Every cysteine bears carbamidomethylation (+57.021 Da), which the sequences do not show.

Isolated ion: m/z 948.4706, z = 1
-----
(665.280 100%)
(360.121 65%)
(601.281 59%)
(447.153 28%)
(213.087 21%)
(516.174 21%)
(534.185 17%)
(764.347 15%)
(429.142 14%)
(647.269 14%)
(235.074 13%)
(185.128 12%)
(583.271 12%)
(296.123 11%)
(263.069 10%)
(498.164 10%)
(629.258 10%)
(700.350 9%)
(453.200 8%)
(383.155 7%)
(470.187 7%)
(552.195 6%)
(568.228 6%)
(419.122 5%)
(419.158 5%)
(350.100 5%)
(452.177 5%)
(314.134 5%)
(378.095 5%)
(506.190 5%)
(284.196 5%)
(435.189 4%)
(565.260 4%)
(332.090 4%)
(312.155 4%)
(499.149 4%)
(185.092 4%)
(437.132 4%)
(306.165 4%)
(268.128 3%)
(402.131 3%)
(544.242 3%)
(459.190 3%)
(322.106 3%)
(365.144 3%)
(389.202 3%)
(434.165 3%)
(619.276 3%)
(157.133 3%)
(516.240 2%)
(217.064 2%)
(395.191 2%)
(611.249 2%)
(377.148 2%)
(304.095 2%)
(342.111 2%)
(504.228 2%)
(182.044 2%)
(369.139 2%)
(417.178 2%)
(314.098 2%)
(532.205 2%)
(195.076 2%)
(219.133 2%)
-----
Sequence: LAVPDM[+15.9949]SSL (0.98)
Modified residues: oxidation on M6 | Formula: C40H69N9O15S | Source protein: Importin subunit alpha-1 (KPNA2, P52292) | Residues: 213-221 | Observed mass: 947.463 Da
Interpreted peaks:
-----
(665.280 100%) [y6]
(360.121 65%) [internal-PDM[+15.9949]]
(601.281 59%) [y6-CH4SO]
(447.153 28%) [internal-PDM[+15.9949]S]
(213.087 21%) [n/a]
(516.174 21%) [n/a]
(534.185 17%) [internal-PDM[+15.9949]SS]
(764.347 15%) [y7]
(429.142 14%) [n/a]
(647.269 14%) [y6-H2O]
(235.074 13%) [n/a]
(185.128 12%) [b2]
(583.271 12%) [n/a]
(296.123 11%) [n/a]
(263.069 10%) [n/a]
(498.164 10%) [n/a]
(629.258 10%) [n/a]
(700.350 9%) [y7-CH4SO]
(453.200 8%) [y4]
(383.155 7%) [n/a]
(470.187 7%) [n/a]
(552.195 6%) [n/a]
(568.228 6%) [y5]
(419.122 5%) [n/a]
(419.158 5%) [n/a]
(350.100 5%) [internal-DM[+15.9949]S]
(452.177 5%) [n/a]
(314.134 5%) [n/a]
(378.095 5%) [n/a]
(506.190 5%) [n/a]
(284.196 5%) [b3]
(435.189 4%) [y4-H2O]
(565.260 4%) [n/a]
(332.090 4%) [internal-DM[+15.9949]S-H2O]
(312.155 4%) [internal-VPD]
(499.149 4%) [n/a]
(185.092 4%) [n/a]
(437.132 4%) [internal-DM[+15.9949]SS]
(306.165 4%) [y3]
(268.128 3%) [n/a]
(402.131 3%) [n/a]
(544.242 3%) [n/a]
(459.190 3%) [internal-VPDM[+15.9949]]
(322.106 3%) [internal-M[+15.9949]SS]
(365.144 3%) [n/a]
(389.202 3%) [y4-CH4SO]
(434.165 3%) [n/a]
(619.276 3%) [n/a]
(157.133 3%) [a2]
(516.240 2%) [n/a]
(217.064 2%) [n/a]
(395.191 2%) [n/a]
(611.249 2%) [n/a]
(377.148 2%) [n/a]
(304.095 2%) [internal-M[+15.9949]SS-H2O]
(342.111 2%) [n/a]
(504.228 2%) [y5-CH4SO]
(182.044 2%) [n/a]
(369.139 2%) [n/a]
(417.178 2%) [n/a]
(314.098 2%) [n/a]
(532.205 2%) [n/a]
(195.076 2%) [n/a]
(219.133 2%) [y2]
-----

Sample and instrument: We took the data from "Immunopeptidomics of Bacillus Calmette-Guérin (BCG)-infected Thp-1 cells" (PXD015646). Sample details: organism: Homo sapiens infected with Mycobacterium bovis BCG; strain: THP-1; material: macrophage-like cells (PMA-differentiated); treatment: infection with BCG-GFP; extract: HLA class I-bound peptides (W6/32 immunoprecipitation); fraction: pooled even HPLC fractions. Protease digestion: not performed. Spectrometer: Orbitrap Fusion Lumos.